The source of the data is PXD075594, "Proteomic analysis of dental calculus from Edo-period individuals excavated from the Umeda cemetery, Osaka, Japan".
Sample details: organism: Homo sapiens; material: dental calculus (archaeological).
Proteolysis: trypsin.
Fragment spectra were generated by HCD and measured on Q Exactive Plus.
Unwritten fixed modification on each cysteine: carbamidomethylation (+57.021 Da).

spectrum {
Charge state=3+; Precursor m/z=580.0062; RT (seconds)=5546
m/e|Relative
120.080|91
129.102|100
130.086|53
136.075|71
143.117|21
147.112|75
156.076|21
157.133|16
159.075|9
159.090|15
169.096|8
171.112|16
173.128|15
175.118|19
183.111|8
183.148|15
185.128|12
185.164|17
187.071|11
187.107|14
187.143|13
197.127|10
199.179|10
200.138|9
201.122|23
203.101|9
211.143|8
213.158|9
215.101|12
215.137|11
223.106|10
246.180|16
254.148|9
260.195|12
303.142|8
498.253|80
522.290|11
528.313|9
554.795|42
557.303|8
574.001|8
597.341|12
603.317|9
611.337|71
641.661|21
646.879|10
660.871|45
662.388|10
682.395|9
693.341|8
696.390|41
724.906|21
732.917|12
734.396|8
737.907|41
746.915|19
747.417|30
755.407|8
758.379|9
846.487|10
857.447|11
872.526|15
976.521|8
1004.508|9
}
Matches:
#1 RRYAYLGDIIVATVK (99%)
Modified residues: none
Error: +1.7 ppm
Matched intensity: 57%
Cleavages seen: 7 of 14
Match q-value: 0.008
Neutral mass: 1736.997 Da
Order not fixed by the main ion series: R1-D8
Annotated peaks: 147.112 y1, 246.180 y2, 498.253 b8^2+, 554.795 b9^2+, 611.337 b10^2+, 660.871 b11^2+, 696.390 b12^2+, 746.915 b13^2+, 129.102 y1-H2O, 130.086 y1-NH3, 201.122 y4-NH3^2+, 693.341 b5-NH3, 737.907 b13-H2O^2+, 574.001 precursor-H2O^3+, 143.117 int. LG-CO, 171.112 int. LG, 185.164 int. IV-CO, 213.158 int. IV, 136.075 immonium Y, 747.417 b13^2+ isotope